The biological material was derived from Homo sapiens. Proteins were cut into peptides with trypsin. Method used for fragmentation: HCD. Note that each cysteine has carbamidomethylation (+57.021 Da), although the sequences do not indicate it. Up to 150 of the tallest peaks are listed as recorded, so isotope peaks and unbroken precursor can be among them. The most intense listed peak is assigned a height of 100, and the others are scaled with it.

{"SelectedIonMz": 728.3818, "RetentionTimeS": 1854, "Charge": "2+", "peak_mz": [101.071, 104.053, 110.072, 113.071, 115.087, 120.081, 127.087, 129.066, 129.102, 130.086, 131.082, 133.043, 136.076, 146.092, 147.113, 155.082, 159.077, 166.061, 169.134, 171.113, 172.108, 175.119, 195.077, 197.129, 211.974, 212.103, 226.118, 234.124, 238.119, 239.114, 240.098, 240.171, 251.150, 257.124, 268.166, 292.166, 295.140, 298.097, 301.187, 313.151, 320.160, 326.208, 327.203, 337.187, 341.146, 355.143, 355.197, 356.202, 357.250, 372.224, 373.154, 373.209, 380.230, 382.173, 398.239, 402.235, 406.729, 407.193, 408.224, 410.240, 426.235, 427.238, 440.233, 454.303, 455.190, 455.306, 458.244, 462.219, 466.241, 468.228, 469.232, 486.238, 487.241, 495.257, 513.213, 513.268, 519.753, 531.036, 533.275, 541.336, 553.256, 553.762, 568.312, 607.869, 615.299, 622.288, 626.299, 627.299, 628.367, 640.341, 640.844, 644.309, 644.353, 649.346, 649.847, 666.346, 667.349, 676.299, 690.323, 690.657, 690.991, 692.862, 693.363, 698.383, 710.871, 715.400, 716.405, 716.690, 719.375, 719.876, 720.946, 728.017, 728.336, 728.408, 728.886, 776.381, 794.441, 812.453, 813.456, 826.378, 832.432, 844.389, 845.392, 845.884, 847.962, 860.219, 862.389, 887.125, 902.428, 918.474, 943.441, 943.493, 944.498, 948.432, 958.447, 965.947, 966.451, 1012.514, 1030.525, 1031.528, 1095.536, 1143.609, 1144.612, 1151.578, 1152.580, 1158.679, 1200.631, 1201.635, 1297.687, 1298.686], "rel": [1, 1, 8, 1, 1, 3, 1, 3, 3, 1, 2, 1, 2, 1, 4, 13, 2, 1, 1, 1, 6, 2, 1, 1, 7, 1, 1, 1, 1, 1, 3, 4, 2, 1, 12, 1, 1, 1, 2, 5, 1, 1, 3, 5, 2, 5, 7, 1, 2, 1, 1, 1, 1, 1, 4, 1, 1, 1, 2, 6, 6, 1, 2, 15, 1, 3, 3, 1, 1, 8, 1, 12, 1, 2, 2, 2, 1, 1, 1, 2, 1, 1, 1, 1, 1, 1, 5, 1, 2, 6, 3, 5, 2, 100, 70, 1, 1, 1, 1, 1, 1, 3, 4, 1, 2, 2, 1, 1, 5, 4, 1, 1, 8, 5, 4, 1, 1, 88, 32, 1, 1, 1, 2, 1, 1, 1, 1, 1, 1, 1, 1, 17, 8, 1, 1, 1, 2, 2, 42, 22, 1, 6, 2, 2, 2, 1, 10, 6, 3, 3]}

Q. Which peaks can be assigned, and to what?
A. 104.053 imm. M; 127.087 int(PG-CO); 129.102 y1-H2O; 130.086 y1-NH3; 131.082 a2; 147.113 y1; 155.082 int(PG); 159.077 b2; 171.113 int(GL); 238.119 b3-H2O; 268.166 int(PGL); 295.140 b4-H2O; 313.151 b4; 355.197 int(SPGL); 356.202 int(SPGL) 13C; 357.250 y3; 398.239 a5; 406.729 y8^2; 408.224 b5-H2O; 426.235 b5; 427.238 b5 13C; 454.303 y4; 455.306 y4 13C; 486.238 int(PGLSM); 487.241 int(PGLSM) 13C; 495.257 b6-H2O; 513.268 b6; 541.336 y5; 626.299 b7-H2O; 627.299 b7-H2O 13C; 628.367 y6; 640.341 y13-H2O^2; 640.844 y13-H2O^2 13C; 644.309 b7; 649.346 y13^2; 649.847 y13^2 13C; 692.862 y14^2; 693.363 y14^2 13C; 715.400 y7; 716.405 y7 13C; 719.375 prec-H2O^2; 719.876 prec-H2O^2 13C; 794.441 y8-H2O; 812.453 y8; 813.456 y8 13C; 943.493 y9; 944.498 y9 13C; 1012.514 y10-H2O; 1030.525 y10; 1031.528 y10 13C; 1143.609 y11; 1144.612 y11 13C; 1200.631 y12; 1201.635 y12 13C; 1297.687 y13; 1298.686 y13 13C

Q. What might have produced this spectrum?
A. ASPGLSMPSSSPPIK
Assignment confidence: 0.99

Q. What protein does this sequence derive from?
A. Krueppel-like factor 3 (KLF3, P57682), residues 91 to 105.